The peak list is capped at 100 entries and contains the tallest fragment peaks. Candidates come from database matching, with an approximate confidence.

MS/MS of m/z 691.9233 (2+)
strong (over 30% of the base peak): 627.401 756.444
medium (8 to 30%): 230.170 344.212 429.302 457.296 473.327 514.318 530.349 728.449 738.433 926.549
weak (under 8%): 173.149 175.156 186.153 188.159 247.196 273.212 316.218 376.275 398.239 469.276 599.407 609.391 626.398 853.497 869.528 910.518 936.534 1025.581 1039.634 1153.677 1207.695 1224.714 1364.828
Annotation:
376.28  y1 +K[TMT6plex]
473.33  y2 +P
530.35  y3 +G
869.53  y6 +LEP
926.55  y7 +G
1039.63  y8 +I
344.21  b1 +[TMT6plex]-N
457.30  b2 +I
514.32  b3 +G
627.40  b4 +L
756.44  b5 +E
853.50  b6 +P
910.52  b7 +G
609.39  b4-18
738.43  b5-18
316.22  a1
429.30  a2
599.41  a4
728.45  a5
230.17  cleaved tag
Potential peptides:
1. [TMT6plex]-NIGLEPGPK[TMT6plex] (99%)
Modifications: a TMT 6/10/11-plex tag on the N-terminus and a TMT 6/10/11-plex tag on K9
Error: -1.0 ppm
Explained intensity: 92%
Bonds covered: 8 of 8
Protein match: Ribonuclease Z (rnz, P60196)
Protein positions: 166-174
Taxon: Staphylococcus aureus
Order taken from the database: none

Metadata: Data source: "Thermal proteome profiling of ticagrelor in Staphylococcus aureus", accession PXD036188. The analysed material came from Staphylococcus aureus. Recorded for this sample: tmt mix: ticagrelor doses and temperatures (2D thermal proteome profiling). The protease here was trypsin. Spectrometer: Q Exactive.